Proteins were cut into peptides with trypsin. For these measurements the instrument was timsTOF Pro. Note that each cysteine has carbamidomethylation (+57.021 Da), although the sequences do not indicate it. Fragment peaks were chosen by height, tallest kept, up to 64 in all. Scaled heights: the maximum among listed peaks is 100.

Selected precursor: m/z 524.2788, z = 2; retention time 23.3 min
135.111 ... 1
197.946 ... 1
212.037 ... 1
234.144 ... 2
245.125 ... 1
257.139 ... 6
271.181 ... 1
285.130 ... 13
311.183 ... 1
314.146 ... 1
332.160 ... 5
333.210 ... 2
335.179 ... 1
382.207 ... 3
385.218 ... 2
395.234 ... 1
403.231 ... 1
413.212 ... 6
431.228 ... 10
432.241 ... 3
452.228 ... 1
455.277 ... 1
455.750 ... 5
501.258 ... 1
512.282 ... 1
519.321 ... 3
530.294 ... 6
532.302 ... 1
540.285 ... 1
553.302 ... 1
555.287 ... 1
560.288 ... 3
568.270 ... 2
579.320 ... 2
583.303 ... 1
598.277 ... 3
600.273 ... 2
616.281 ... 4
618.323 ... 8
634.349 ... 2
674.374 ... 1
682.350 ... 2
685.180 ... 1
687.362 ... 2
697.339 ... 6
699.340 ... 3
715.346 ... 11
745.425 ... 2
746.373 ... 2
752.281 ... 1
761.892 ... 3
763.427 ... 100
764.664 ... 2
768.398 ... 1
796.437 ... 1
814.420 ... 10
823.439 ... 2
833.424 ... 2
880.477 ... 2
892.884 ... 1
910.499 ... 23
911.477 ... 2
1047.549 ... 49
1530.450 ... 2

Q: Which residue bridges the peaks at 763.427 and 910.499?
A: The spacing comes out at 147.072. That corresponds to phenylalanine (F), residue mass 147.068.

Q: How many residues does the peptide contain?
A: Residues: 9.

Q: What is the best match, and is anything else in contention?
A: HFPFSVVSK
Reliability: 99%

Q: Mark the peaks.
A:
234.144 → y_2
333.210 → y_3
519.321 → y_5
763.427 → y_7
910.499 → y_8
455.750 → y_8++
285.130 → b_2
616.281 → b_5
715.346 → b_6
814.420 → b_7
745.425 → y_7-H2O
598.277 → b_5-H2O
697.339 → b_6-H2O
257.139 → a_2
1047.549 → precursor
245.125 → int FP
314.146 → int PFS-H2O
332.160 → int PFS
431.228 → int PFSV
530.294 → int PFSVV

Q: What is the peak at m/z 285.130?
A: m/z 285.130 is due to b_2, that is, the first 2 residues (HF), charge 1+.

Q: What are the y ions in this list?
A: y2, y3, y5, y7 and y8.